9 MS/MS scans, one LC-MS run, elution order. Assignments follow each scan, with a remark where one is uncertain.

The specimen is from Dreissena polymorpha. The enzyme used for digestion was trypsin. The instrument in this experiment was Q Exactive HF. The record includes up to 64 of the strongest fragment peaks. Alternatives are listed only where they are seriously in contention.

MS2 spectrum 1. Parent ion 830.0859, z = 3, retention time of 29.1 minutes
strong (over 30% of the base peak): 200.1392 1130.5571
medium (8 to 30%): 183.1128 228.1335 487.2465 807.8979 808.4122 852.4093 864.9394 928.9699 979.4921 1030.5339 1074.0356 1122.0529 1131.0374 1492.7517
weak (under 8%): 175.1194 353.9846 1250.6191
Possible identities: {"NINSTTGAHVELQRNPGPNPNEK at M+1": 0.90}
Chemical formula: C103H167N35O37
Residues the ladder does not order: N1-I2, N3-T5, G7-A8, H9-V10, E11-L12, Q13-N15, P16-N19, P20-K23
Ions assigned: 487.2465 y4 | 852.4093 y8 | 1250.6191 y11 +QRN | 1492.7517 y13 +EL | 864.9394 y15^2+ +HV | 928.9699 y17^2+ +GA | 979.4921 y18^2+ +T | 1130.5571 y21^2+ +NST | 228.1335 b2 +NI | 200.1392 a2

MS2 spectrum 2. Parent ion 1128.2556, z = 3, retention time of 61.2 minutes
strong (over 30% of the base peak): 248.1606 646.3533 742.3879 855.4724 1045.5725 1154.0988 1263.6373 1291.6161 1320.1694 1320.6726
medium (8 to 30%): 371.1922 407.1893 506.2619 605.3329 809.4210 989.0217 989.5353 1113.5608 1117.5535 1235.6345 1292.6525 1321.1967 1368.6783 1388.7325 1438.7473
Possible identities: {"YKDVVHIGYTDLPSRLPTQSSTLYGNNITK at M+2": 0.90}
Chemical formula: C151H238N40O48
Residues the ladder does not order: Y1-D3, G8-D11, P13-L23, G25-I28, T29-K30
Ions assigned: 248.1606 y2 +TK | 646.3533 y6 | 809.4210 y7 +Y | 989.0217 y18^2+ | 1045.5725 y19^2+ +L | 1263.6373 y23^2+ | 1320.1694 y24^2+ +I | 1388.7325 y25^2+ +H | 407.1893 b3 +YKD | 506.2619 b4 +V | 605.3329 b5 +V | 742.3879 b6 +H | 855.4724 b7 +I | 1291.6161 b11 | 1320.6726 y24^2+ iso1

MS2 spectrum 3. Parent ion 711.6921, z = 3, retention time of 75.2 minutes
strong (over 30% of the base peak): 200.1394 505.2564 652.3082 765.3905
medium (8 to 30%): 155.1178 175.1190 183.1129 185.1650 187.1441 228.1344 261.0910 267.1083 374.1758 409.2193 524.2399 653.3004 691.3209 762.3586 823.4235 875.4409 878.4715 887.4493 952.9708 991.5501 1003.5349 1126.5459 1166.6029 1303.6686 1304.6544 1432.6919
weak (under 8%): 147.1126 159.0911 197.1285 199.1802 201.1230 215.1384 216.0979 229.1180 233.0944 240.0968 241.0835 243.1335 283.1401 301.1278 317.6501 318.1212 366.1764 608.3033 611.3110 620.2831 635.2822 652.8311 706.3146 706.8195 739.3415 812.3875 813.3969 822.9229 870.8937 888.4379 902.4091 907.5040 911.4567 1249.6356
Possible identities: {"NIMELVEHYKLAADGLC(cam)R at M+1": 0.98}
Chemical formula: C92H150N26O28S2
Residues the ladder does not order: N1-I2, L5-V6, G15-C17
Ions assigned: 175.1190 y1 +R | 505.2564 y4 +GLC(cam) | 620.2831 y5 +D | 691.3209 y6 +A | 762.3586 y7 +A | 875.4409 y8 +L | 1003.5349 y9 +K | 1166.6029 y10 +Y | 1303.6686 y11 +H | 1432.6919 y12 +E | 822.9229 y14^2+ +LV | 887.4493 y15^2+ +E | 952.9708 y16^2+ +M | 228.1344 b2 +NI | 318.1212 y2-NH3 | 812.3875 b7-NH3 | 200.1394 a2 | 201.1230 VE-CO internal | 215.1384 EL-CO internal | 229.1180 VE internal | 233.0944 ME-CO internal | 243.1335 EL internal | 261.0910 ME internal | 267.1083 EH internal | 301.1278 HY internal | 366.1764 VEH internal | 374.1758 IME internal | 813.3969 b7-NH3 iso1 | 823.4235 y14^2+ iso1

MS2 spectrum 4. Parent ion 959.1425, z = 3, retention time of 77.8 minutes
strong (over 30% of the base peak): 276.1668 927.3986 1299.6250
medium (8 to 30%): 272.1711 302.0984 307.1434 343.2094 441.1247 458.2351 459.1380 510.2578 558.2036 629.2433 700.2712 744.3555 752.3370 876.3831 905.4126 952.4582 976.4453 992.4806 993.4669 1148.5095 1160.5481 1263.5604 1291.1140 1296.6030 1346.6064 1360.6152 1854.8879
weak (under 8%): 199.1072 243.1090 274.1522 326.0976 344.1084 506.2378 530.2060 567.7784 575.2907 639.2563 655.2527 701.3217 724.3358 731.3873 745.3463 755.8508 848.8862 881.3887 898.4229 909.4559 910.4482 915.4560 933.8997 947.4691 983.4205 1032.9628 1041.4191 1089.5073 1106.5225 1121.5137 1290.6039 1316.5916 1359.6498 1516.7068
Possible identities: {"QLREMQNQLQEVLEDLETERDTR at M+2": 0.60}
Ions assigned: 276.1668 y2 +TR | 274.1522 y4^2+ +RD | 510.2578 y8^2+ | 567.7784 y9^2+ +D | 1263.5604 y10 +E | 1854.8879 b15 | 1299.6250 b21^2+ | 1359.6498 y11-NH3 | 506.2378 b8-NH3^2+ | 1290.6039 b21-H2O^2+ | 1291.1140 b21-NH3^2+ | 952.4582 p-H2O^3+

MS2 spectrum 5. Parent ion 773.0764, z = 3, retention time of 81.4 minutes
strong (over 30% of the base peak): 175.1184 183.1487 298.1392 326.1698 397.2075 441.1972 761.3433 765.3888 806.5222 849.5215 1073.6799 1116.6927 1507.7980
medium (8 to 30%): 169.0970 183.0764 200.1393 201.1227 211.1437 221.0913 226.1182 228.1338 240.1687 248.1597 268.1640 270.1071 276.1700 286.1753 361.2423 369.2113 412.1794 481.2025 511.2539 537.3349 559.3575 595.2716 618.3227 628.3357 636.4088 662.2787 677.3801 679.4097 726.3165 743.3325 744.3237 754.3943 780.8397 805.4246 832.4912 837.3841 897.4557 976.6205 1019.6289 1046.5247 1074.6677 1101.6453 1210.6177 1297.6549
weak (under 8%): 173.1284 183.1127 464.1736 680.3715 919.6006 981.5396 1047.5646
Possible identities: no peptide assigned

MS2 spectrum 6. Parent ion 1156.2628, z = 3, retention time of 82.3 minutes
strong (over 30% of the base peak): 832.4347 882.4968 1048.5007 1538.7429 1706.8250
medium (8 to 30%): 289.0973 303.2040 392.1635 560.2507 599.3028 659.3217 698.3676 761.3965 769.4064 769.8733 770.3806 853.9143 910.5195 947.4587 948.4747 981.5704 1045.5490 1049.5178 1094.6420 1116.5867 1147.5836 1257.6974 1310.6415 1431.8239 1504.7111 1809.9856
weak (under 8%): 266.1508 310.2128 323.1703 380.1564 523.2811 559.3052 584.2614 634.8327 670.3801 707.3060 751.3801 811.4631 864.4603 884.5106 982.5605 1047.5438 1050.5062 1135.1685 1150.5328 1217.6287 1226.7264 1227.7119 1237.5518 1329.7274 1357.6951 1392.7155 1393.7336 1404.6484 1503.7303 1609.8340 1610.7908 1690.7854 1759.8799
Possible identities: {"PLGTTEVALYATSAKPAPMYVTDAGC(cam)QIVGKTR": 0.90}
Chemical formula: C152H248N40O48S2
Residues the ladder does not order: P1-E6, S13-V29, G30-R33
Ions assigned: 599.3028 b6 | 698.3676 b7 +V | 769.4064 b8 +A | 882.4968 b9 +L | 1045.5490 b10 +Y | 1116.5867 b11 +A | 1217.6287 b12 +T | 1503.7303 b29^2+ | 751.3801 b8-H2O | 864.4603 b9-H2O | 1357.6951 b14-H2O

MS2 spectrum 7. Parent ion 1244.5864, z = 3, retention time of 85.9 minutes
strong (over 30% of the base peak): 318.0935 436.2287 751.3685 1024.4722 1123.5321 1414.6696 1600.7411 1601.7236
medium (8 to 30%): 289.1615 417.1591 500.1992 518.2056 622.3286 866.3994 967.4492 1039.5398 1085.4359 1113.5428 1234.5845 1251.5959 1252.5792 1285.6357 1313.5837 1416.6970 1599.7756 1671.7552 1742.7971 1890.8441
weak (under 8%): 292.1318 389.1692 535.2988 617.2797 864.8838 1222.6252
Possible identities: {"SDDVTVDAGLAAK(ac)EADELFAAGEYQVGTDESVFNR": 0.90}
Chemical formula: C160H243N41O62
Residues the ladder does not order: S1-D3, D7-K13, A15-D16, E17-F19, A21-Y24, N34-R35
Ions assigned: 289.1615 y2 +NR | 436.2287 y3 +F | 535.2988 y4 +V | 622.3286 y5 +S | 751.3685 y6 +E | 866.3994 y7 +D | 967.4492 y8 +T | 1024.4722 y9 +G | 1123.5321 y10 +V | 1251.5959 y11 +Q | 1671.7552 y15 | 1742.7971 y16 +A | 318.0935 b3 +SDD | 417.1591 b4 +V | 518.2056 b5 +T | 617.2797 b6 +V | 1285.6357 b13 | 1414.6696 b14 +E | 1600.7411 b16 +AD | 1234.5845 y11-NH3 | 500.1992 b5-H2O | 389.1692 a4 | 292.1318 YQ internal

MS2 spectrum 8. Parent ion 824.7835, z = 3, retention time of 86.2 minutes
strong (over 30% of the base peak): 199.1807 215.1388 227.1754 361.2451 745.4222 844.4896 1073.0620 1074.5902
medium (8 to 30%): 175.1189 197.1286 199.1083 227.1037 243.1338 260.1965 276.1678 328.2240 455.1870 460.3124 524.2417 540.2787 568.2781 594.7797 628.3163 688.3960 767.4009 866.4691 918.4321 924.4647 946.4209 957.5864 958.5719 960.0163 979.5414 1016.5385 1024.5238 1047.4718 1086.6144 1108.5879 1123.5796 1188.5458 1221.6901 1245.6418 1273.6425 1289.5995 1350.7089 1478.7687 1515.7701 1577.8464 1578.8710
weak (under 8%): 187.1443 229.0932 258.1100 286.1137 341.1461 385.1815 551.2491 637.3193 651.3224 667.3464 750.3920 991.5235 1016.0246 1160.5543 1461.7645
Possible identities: {"LLTPENNIVQEIEIVGNNVTLK + a sodium ion in place of a proton (+21.982 Da) (site open)": 0.90}
Ions assigned: 260.1965 y2 +LK | 361.2451 y3 +T | 460.3124 y4 +V | 688.3960 y6 +NN | 745.4222 y7 +G | 844.4896 y8 +V | 957.5864 y9 +I | 1086.6144 y10 +E | 1350.7089 y12 +E(na)I | 1478.7687 y13 +Q | 1577.8464 y14 +V | 960.0163 y17^2+ +NNI | 1024.5238 y18^2+ +E | 1073.0620 y19^2+ +P | 1123.5796 y20^2+ +T | 227.1754 b2 +LL | 328.2240 b3 +T | 1273.6425 b11 | 1515.7701 b13 +IE | 667.3464 y12-NH3^2+ | 1461.7645 y13-NH3 | 1016.0246 y18-NH3^2+ | 199.1807 a2 | 1245.6418 a11 | 187.1443 LT-CO internal | 197.1286 LT-H2O internal | 199.1083 TP internal | 215.1388 LT internal | 227.1037 PE internal | 229.0932 NN internal | 243.1338 IE internal | 286.1137 GNN internal | 341.1461 PEN internal | 385.1815 VGNN internal | 455.1870 PENN internal

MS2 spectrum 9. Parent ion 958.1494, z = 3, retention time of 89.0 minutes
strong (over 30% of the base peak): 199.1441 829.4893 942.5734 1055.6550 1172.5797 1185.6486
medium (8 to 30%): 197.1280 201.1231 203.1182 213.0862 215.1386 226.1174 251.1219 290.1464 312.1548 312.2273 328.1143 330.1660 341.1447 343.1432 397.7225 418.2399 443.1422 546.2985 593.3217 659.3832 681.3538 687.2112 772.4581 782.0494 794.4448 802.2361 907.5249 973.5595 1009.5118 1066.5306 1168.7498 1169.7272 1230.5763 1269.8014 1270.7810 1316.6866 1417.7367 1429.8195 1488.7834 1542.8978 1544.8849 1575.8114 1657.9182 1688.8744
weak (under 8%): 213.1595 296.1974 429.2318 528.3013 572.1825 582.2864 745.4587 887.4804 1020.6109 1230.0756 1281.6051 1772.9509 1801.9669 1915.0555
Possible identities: {"VVLTDPDDDEDDLC(cam)TILIGLLQKDR at M+1": 0.99}
Chemical formula: C122H203N31O46S
Residues the ladder does not order: P6-D7, D8-E10, D24-R25
Ions assigned: 290.1464 y2 +DR | 418.2399 y3 +K | 546.2985 y4 +Q | 659.3832 y5 +L | 772.4581 y6 +L | 829.4893 y7 +G | 942.5734 y8 +I | 1055.6550 y9 +L | 1168.7498 y10 +I | 1269.8014 y11 +T | 1429.8195 y12 +C(cam) | 1542.8978 y13 +L | 1657.9182 y14 +D | 1772.9509 y15 +D | 1066.5306 y18^2+ +DDE | 1172.5797 y20^2+ +PD | 1230.0756 y21^2+ +D | 199.1441 b2 +VV | 312.2273 b3 +L | 528.3013 b5 +TD | 197.1280 LT-H2O internal | 213.0862 DP internal | 213.1595 VL internal | 215.1386 LT internal | 312.1548 LTD-H2O internal | 328.1143 DPD internal | 330.1660 LTD internal | 429.2318 VLTD internal | 443.1422 DPDD internal | 572.1825 PDDDE internal | 687.2112 PDDDED internal | 1230.5763 y21^2+ iso1